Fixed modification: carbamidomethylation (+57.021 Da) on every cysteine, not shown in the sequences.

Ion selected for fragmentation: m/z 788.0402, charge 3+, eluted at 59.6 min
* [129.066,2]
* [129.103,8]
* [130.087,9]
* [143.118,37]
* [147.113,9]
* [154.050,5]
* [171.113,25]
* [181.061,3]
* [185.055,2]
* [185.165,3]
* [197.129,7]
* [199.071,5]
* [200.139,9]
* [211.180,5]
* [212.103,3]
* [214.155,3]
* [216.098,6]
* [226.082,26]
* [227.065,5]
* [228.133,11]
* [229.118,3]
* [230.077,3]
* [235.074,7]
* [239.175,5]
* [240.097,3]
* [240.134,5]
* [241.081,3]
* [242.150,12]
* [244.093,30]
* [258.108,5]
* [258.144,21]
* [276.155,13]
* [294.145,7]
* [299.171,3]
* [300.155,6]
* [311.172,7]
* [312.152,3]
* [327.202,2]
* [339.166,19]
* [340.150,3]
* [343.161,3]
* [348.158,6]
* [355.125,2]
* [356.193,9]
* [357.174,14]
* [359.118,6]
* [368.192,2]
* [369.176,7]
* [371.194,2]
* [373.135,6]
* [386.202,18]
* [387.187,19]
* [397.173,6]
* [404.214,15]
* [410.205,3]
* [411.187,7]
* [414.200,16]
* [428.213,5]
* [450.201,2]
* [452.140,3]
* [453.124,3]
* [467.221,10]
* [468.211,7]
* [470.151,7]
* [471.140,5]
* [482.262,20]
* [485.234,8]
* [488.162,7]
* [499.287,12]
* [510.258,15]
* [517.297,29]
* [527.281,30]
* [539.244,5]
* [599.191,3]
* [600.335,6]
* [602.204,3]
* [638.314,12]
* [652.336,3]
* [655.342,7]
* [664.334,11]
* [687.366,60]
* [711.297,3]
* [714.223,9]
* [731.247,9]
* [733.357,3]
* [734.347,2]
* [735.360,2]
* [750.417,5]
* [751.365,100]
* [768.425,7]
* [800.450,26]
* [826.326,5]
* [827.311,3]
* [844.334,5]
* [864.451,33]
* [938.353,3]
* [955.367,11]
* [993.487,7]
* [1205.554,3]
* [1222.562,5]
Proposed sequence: AVENIQINEEDNEISM(ox)LQEK
Assignment confidence: near certain, 99%
Next best: none close
Formula: C97H160N26O40S; Calculated mass: 2361.1006 Da; Matched intensity: 77%; Bond coverage: 15 of 19; Protein match: Kit ligand (KITLG, P21583); Residues: 247-266
Explained peaks: y1-H2O (129.10) | y1-NH3 (130.09) | a2 (143.12) | y1 (147.11) | b2 (171.11) | int. NI-CO (200.14) | int. IQ-CO (214.16) | int. EN-CO (216.10) | int. EN-H2O (226.08) | int. NI (228.13) | int. VE (229.12) | int. DN (230.08) | int. SM(ox) (235.07) | int. QE-H2O (240.10) | int. IQ (242.15) | int. EN (244.09) | int. QE (258.11) | y2-H2O (258.14) | y2 (276.16) | b3 (300.16) | int. ENI-H2O (339.17) | int. VEN (343.16) | int. ISM(ox) (348.16) | int. NEE-H2O (355.13) | int. NIQ (356.19) | int. ENI (357.17) | int. EDN (359.12) | int. LQE (371.19) | int. NEE (373.14) | y3-H2O (386.20) | y3-NH3 (387.19) | b4-NH3 (397.17) | y3 (404.21) | b4 (414.20) | int. ENIQ (485.23) | int. NEED (488.16) | y4-H2O (499.29) | b5-NH3 (510.26) | y4 (517.30) | b5 (527.28) | y5-CH4SO (600.34) | b6-NH3 (638.31) | b6 (655.34) | y5 (664.33) | y6-CH4SO (687.37) | y6-H2O (733.36) | b7-H2O (750.42) | y6 (751.37) | b7 (768.43) | y7-CH4SO (800.45) | y7 (864.45) | y8 (993.49) | y10 (1222.56)

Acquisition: The origin of the sample is Homo sapiens. The peptides result from digestion with trypsin. These are HCD spectra.